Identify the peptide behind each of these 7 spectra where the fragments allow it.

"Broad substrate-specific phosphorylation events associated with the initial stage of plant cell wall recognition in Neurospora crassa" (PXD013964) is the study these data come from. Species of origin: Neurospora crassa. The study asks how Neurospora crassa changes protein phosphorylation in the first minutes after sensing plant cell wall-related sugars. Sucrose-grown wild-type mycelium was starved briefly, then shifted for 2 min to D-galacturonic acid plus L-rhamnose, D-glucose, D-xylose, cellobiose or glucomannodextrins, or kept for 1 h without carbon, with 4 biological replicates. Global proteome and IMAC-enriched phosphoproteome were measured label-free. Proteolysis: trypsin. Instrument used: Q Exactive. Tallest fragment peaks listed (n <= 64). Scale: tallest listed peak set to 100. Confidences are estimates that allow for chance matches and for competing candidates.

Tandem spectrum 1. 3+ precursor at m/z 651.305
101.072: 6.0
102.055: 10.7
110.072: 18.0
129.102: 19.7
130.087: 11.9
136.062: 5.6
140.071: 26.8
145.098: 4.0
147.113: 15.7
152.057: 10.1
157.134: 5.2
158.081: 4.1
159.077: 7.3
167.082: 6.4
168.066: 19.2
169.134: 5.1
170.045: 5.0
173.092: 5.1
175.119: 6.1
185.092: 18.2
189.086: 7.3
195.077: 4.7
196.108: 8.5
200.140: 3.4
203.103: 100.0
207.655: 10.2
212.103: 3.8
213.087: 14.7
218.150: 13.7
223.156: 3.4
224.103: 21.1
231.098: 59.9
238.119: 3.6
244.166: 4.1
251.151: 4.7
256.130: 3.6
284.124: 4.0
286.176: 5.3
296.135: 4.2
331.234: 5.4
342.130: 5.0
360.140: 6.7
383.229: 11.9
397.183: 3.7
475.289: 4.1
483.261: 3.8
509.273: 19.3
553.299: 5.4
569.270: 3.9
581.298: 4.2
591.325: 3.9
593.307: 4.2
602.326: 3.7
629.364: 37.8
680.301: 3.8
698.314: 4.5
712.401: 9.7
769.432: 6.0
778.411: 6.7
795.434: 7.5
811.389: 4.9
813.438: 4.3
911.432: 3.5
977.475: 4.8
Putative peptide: TEETATSAHLTT[Phospho]PGGSLAK (prob. 0.90); else TEETATSAHLT[Phospho]TPGGSLAK (prob. 0.10)
The doubt is over which residue is modified.
Modified residues: phosphorylation on T12; Chemical formula: C78H131N22O34P; Intensity explained: 58%; Protein match: Erythromycin esterase (NCU00222, U9W362)
Peak labels (best match):
102.055: imm. E
110.072: imm. H
129.102: y1-H2O+
130.087: y1-NH3+
145.098: TA-CO internal
147.113: y1+
159.077: SA internal
173.092: TA internal
189.086: TS internal
200.140: y2-H2O+
203.103: a2+
212.103: PGG internal
213.087: b2-H2O+
218.150: y2+
223.156: HL-CO internal
231.098: b2+
251.151: HL internal
296.135: SAH internal
331.234: y3+
342.130: b3-H2O+
360.140: b3+
397.183: y8-NH3++
475.289: y5+
483.261: PGGSLA internal
629.364: y7+
712.401: y8-H3PO4+
911.432: y9+

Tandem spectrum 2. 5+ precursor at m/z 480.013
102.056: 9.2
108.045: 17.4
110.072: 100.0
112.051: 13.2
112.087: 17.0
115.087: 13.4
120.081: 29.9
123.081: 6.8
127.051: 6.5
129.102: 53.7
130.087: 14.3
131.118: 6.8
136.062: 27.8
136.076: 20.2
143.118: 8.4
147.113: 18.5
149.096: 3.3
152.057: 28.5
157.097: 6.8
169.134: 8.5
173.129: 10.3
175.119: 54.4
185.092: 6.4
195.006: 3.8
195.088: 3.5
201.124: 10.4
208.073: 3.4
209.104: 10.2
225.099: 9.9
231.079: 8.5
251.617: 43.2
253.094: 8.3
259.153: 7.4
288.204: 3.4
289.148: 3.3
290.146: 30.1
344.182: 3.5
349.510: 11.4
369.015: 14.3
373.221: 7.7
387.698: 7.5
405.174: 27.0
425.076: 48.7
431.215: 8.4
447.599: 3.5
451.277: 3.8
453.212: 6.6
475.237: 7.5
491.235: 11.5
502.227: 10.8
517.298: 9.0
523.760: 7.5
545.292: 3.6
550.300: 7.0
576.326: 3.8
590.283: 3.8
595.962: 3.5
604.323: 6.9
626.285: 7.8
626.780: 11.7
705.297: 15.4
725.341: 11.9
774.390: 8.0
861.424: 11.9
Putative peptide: TSPGRAGFSS[Phospho]LASLES[Phospho]RQNDR (prob. 0.25); else TSPGRAGFSS[Phospho]LAS[Phospho]LESRQNDR (prob. 0.25); else TSPGRAGFSSLAS[Phospho]LES[Phospho]RQNDR (prob. 0.10)
The doubt is over which residue is modified.
Peak labels (best match):
102.056: imm. E
112.087: imm. R-NH3
120.081: imm. F
175.119: y1+
290.146: y2+
387.698: b8++
431.215: b9++
774.390: b8+
861.424: b9+

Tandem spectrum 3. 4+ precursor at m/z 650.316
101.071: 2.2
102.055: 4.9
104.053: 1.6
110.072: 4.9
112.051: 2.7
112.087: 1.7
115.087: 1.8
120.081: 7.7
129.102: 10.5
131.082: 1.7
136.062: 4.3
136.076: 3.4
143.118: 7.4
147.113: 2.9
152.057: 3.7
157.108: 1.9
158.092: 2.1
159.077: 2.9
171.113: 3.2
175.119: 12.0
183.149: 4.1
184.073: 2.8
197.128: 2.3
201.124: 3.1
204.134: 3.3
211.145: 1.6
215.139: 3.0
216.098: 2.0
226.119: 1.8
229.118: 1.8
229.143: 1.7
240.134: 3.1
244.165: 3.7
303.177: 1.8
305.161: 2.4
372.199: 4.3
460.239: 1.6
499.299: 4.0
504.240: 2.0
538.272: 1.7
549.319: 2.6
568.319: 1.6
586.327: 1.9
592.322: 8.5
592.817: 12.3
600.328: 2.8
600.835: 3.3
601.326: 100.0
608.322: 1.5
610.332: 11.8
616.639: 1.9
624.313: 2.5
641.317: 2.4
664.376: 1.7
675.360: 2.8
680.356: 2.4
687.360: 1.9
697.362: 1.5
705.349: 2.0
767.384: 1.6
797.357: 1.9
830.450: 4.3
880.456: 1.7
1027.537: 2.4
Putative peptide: AVSALKPTRPSSSAS[Phospho]ASSQTQSQNK (prob. 0.15); else AVSALKPTRPSSSASAS[Phospho]SQTQSQNK (prob. 0.10); else AVSALKPTRPSSSASASS[Phospho]QTQSQNK (prob. 0.10); else AVSALKPTRPSSS[Phospho]ASASSQTQSQNK (prob. 0.10)
The doubt is over which residue is modified.
Peak labels (best match):
101.071: imm. Q
112.087: imm. R-NH3
129.102: y1-H2O+
131.082: y2++
143.118: a2+
147.113: y1+
171.113: b2+
240.134: b3-H2O+
504.240: y9++
705.349: y6+

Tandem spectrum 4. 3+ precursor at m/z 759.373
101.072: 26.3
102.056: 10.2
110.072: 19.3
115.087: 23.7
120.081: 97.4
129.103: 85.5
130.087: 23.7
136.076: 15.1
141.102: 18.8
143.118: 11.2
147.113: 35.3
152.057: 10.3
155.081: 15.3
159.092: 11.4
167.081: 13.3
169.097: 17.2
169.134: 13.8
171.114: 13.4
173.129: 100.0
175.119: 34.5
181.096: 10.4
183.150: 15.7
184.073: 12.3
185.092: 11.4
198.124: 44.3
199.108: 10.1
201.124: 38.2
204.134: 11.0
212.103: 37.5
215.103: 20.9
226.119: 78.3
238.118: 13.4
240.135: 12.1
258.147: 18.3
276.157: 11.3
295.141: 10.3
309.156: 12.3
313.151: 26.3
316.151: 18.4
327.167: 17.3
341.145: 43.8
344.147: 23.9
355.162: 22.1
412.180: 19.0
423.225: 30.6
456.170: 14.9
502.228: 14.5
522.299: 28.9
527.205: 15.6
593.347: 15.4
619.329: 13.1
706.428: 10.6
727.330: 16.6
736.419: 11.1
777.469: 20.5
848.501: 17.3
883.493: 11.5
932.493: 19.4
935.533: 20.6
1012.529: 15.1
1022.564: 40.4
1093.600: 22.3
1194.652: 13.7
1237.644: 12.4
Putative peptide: TVDPQDAPNTPQEFTIVFEK (prob. 0.99)
Modified residues: none; Chemical formula: C102H154N24O35; Intensity explained: 51%; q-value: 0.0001; Protein match: Argininosuccinate synthase (arg-1, V5IPG7)
Peak labels:
101.072: imm. Q
102.056: imm. E
120.081: imm. F
129.103: y1-H2O+
130.087: y1-NH3+
147.113: y1+
173.129: a2+
201.124: b2+
258.147: y2-H2O+
276.157: y2+
295.141: PNT-H2O internal
309.156: TPQ-H2O internal
313.151: PNT internal
316.151: b3+
327.167: TPQ internal
341.145: DPQ internal
355.162: PQE internal
423.225: y3+
456.170: DPQD internal
502.228: PQEF internal
522.299: y4+
619.329: y10++
727.330: b7+
736.419: y6+
883.493: y7+
1012.529: y8+
1237.644: y10+

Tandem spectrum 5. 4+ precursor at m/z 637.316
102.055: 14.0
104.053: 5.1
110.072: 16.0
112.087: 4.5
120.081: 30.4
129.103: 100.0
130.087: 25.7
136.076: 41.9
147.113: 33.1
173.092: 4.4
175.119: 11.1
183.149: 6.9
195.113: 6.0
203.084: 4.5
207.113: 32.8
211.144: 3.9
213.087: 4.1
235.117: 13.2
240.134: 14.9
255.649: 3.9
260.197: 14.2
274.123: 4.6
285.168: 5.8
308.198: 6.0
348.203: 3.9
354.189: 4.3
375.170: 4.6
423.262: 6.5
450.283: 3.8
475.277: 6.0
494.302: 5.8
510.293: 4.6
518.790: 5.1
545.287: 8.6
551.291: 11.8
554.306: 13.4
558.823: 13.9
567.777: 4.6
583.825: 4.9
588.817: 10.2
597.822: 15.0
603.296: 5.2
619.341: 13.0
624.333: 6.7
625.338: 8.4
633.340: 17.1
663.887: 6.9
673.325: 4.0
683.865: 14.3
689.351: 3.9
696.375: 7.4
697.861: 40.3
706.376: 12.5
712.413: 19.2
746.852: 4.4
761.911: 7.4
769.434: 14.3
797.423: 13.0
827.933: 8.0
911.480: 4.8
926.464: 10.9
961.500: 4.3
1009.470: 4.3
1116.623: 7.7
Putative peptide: RQS[Phospho]RPQSTIASAEKETAMAYIK (prob. 0.95)
Modified residues: phosphorylation on S3; Chemical formula: C104H177N32O38PS; Intensity explained: 57%; Protein match: NTF2 and RRM domain-containing protein (NCU07574, Q7S118)
Peak labels:
102.055: imm. E
104.053: imm. M
112.087: imm. R-NH3
129.103: y1-H2O+
130.087: y1-NH3+
136.076: imm. Y
147.113: y1+
173.092: TA internal
203.084: AM internal
255.649: b4-H3PO4++
260.197: y2+
274.123: AMA internal
285.168: b2+
354.189: b3-H3PO4+
375.170: TAMA internal
423.262: y3+
494.302: y4+
510.293: b4-H3PO4+
518.790: b9-H3PO4++
554.306: b10-H3PO4++
567.777: b9++
597.822: b11-H3PO4++
603.296: b10++
625.338: y5+
633.340: b12-H3PO4++
673.325: b12-H2O++
696.375: y6+
697.861: b13-H3PO4++
746.852: b13++
761.911: b14-H3PO4++
797.423: y7+
926.464: y8+

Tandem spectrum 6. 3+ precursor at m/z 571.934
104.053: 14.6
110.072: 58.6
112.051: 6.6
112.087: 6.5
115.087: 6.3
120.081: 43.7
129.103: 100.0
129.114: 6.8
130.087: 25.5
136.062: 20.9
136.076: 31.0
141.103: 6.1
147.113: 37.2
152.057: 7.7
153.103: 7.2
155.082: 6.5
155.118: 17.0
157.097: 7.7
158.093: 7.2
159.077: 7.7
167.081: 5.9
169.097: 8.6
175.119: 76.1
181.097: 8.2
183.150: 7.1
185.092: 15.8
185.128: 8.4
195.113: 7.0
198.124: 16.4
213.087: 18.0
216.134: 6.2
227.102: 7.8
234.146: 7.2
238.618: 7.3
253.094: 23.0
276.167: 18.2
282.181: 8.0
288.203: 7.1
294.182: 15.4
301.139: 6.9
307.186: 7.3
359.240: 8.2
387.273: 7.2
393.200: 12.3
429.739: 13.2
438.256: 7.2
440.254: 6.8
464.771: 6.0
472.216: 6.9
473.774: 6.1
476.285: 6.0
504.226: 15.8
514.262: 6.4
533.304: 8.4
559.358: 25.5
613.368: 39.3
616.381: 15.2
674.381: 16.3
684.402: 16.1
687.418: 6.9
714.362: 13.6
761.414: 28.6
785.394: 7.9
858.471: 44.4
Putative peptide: SIVGS[Phospho]PDYMAPEVLR (prob. 0.35); else S[Phospho]IVGSPDYMAPEVLR (prob. 0.35); else SIVGSPDY[Phospho]MAPEVLR (prob. 0.15)
The doubt is over which residue is modified.
Protein match: non-specific serine/threonine protein kinase (dbf2, Q7SFS8)
Peak labels (best match):
104.053: imm. M
112.087: imm. R-NH3
129.114: imm. R
136.076: imm. Y
158.093: y1-NH3+
175.119: y1+
282.181: b3-H2O+
288.203: y2+
307.186: y5++
387.273: y3+
613.368: y5+
684.402: y6+

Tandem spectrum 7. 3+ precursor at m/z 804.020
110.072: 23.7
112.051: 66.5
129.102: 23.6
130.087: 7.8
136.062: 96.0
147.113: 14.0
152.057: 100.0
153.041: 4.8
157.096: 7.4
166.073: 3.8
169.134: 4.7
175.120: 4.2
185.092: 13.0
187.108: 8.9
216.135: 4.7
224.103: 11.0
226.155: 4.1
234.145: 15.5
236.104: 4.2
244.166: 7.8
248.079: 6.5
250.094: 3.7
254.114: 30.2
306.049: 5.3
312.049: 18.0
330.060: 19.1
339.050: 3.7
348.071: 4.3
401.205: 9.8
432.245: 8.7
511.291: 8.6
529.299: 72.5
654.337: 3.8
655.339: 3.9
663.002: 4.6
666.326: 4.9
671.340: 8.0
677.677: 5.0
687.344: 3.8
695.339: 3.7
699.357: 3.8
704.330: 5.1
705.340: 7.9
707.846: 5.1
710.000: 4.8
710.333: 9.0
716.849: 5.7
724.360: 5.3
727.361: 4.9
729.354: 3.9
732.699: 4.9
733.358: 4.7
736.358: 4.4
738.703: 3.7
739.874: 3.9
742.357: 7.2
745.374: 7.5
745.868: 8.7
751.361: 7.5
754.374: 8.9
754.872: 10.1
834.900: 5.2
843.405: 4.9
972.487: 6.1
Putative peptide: SPS[Phospho]PVRSPVSSSGGHNTS[Phospho]PPTSK (prob. 0.40); else SPSPVRS[Phospho]PVSSSGGHNTS[Phospho]PPTSK (prob. 0.10); else SPS[Phospho]PVRSPVSSSGGHNT[Phospho]SPPTSK (prob. 0.05)
The doubt is over which residue is modified.
Peak labels (best match):
110.072: imm. H
129.102: y1-H2O+
130.087: y1-NH3+
147.113: y1+
157.096: a2+
185.092: b2+
216.135: y2-H2O+
234.145: y2+
254.114: b3-H3PO4+
432.245: y4+
511.291: y5-H2O+
529.299: y5+